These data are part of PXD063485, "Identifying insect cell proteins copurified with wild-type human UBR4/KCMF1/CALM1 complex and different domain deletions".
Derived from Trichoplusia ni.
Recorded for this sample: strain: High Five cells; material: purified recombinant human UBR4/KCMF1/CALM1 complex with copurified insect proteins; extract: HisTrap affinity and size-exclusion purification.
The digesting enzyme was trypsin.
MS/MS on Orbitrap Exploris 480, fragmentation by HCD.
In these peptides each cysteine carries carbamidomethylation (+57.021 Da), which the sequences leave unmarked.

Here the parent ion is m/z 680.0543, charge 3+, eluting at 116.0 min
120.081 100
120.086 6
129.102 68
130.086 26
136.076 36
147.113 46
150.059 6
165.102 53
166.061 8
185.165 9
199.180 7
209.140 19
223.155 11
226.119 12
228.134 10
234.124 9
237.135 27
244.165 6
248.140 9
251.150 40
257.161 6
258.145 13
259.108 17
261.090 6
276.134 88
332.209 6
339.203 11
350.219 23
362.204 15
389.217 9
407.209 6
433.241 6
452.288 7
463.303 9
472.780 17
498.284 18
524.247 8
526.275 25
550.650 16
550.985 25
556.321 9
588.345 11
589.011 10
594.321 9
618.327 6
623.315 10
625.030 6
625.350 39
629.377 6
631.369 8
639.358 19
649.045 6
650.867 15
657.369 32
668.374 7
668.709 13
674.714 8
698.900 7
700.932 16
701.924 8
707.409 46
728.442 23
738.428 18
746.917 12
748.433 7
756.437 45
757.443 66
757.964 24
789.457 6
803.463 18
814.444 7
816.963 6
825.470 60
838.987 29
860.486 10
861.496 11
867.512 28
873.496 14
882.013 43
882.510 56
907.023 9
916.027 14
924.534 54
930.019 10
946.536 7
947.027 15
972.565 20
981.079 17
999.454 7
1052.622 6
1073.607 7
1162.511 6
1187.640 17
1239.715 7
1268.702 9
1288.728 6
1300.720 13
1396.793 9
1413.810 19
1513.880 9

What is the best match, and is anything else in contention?
#1 FQLHVLLNELRELASQK [0.99]

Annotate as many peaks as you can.
imm. F 120.081
y1-H2O 129.102
y1-NH3 130.086
y1 147.113
internal-HV-CO 209.140
internal-LH-CO 223.155
internal-LN 228.134
internal-HV 237.135
a2 248.140
internal-LH 251.150
y2-H2O 257.161
y2-NH3 258.145
b2-NH3 259.108
b2 276.134
internal-LHV 350.219
y3 362.204
b3 389.217
y4 433.241
internal-LHVL 463.303
y8²⁺ 472.780
a4 498.284
b4 526.275
y14³⁺ 550.650
y14³⁺ M+1 550.985
y15³⁺ 588.345
y10²⁺ 594.321
b5 625.350
y11²⁺ 650.867
y12-NH3²⁺ 698.900
y12²⁺ 707.409
b6 738.428
b12²⁺ 746.917
y13-NH3²⁺ 748.433
b13²⁺ 803.463
y7-NH3 814.444
y14-NH3²⁺ 816.963
y14²⁺ 825.470
b14²⁺ 838.987
b15-H2O²⁺ 873.496
y15²⁺ 882.013
y15²⁺ M+1 882.510
b16²⁺ 946.536
y9 1073.607
y10 1187.640
y11 1300.720
y12-NH3 1396.793
y12 1413.810